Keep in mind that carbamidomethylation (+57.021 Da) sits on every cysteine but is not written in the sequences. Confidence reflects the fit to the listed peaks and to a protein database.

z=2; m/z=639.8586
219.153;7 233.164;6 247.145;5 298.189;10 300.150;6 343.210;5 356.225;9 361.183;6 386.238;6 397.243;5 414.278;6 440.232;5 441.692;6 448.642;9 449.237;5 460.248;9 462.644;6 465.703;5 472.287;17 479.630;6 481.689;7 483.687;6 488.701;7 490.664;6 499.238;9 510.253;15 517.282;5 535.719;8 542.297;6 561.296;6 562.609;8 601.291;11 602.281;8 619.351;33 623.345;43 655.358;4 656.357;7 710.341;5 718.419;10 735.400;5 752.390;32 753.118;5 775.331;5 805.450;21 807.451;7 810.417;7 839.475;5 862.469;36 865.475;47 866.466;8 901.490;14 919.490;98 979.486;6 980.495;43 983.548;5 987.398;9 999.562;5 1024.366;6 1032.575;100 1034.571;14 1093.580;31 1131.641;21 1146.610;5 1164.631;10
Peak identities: 247.145 (b2), 460.248 (y9²⁺), 472.287 (y4), 561.296 (b6), 619.351 (y5), 718.419 (y6), 805.450 (y7), 862.469 (y8), 901.490 (y9-H2O), 919.490 (y9), 999.562 (b10-H2O), 1032.575 (y10), 1131.641 (y11)
Top candidate: FVIGGSVFPISR
Conf.: 99%
Modified residues: none | Theoretical neutral mass: 1277.7132 Da | Explained intensity: 42% | Bond coverage: 8 of 11 | Observed mass: 1277.703 Da | Order taken from the database: P9-R12

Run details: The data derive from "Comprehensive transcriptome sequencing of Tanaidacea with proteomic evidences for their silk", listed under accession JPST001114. Sample: Zeuxo ezoensis. Transcriptomes of 23 tanaidacean crustaceans were sequenced to find silk genes, and the silk of Zeuxo ezoensis was analysed by proteomics to confirm the silk proteins. The MS part consists of one blank and five silk protein samples. Proteins were subjected to digestion with trypsin. Acquisition was done on timsTOF Pro.